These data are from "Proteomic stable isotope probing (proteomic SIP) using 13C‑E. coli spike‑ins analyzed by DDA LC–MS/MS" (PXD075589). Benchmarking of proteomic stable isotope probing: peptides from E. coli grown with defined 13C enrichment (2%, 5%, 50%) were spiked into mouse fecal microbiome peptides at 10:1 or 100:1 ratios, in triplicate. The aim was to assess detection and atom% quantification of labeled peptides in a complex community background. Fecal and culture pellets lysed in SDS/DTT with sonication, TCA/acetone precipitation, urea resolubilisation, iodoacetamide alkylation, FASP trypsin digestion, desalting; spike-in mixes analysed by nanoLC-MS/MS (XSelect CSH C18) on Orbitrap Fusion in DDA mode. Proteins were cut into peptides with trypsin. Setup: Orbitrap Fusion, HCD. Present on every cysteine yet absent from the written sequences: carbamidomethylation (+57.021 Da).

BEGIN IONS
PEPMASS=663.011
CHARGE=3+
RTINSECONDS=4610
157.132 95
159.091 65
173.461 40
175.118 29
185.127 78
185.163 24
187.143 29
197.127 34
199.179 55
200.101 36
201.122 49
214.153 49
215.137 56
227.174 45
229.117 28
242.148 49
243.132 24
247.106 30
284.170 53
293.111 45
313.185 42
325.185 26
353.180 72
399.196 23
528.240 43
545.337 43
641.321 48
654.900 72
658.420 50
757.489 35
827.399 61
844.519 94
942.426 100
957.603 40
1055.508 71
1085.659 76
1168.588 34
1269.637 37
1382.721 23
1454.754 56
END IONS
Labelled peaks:
mz,ion
284.170,y2+ +HK
641.321,y5+ +VD[Methyl]E
827.399,y6+ +W
942.426,y7+ +D
1055.508,y8+ +L
1168.588,y9+ +L
1269.637,y10+ +T
1382.721,y11+ +L
185.127,b2+ +LA
313.185,b3+ +Q
157.132,a2+
159.091,W immonium
Peptide: LAQYELTLLDWVD[Methyl]EHK - tentative, 55%; LAQYELTLLDWVDE[Methyl]HK - doubtful, 20%; something else - doubtful, 25%